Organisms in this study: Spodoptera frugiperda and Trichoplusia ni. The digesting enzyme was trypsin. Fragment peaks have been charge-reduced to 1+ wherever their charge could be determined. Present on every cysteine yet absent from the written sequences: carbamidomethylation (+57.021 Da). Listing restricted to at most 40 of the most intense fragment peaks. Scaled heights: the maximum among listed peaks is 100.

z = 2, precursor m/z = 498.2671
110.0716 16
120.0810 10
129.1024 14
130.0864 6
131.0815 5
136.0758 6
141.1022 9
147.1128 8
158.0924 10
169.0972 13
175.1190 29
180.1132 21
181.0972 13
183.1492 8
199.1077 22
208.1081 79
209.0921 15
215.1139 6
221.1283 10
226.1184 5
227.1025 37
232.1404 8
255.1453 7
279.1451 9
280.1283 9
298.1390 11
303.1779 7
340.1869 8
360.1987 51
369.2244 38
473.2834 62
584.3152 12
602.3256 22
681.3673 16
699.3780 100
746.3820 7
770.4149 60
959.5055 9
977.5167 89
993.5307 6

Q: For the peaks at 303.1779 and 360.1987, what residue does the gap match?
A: Gap: 57.0208 | Match: glycine (G) | Residue mass: 57.0215

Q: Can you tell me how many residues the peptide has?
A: It contains 10 residues.

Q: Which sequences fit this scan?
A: QPAPELGAGR (99%)

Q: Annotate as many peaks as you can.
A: 141.10 int(PA-CO), 158.09 y1-NH3, 169.10 int(PA), 175.12 y1, 199.11 int(PE-CO), 208.11 b2-H2O, 209.09 b2-NH3, 215.11 y2-NH3, 226.12 b2, 227.10 int(PE), 232.14 y2, 279.15 b3-H2O, 280.13 b3-NH3, 298.14 int(APE), 303.18 y3, 340.19 int(PEL), 360.20 y4, 473.28 y5, 584.32 y6-H2O, 602.33 y6, 681.37 y7-H2O, 699.38 y7, 746.38 b8-H2O, 770.41 y8

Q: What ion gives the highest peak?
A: At m/z 699.3780 the ion is y7, which denotes the last 7 residues (PELGAGR), charge 1+.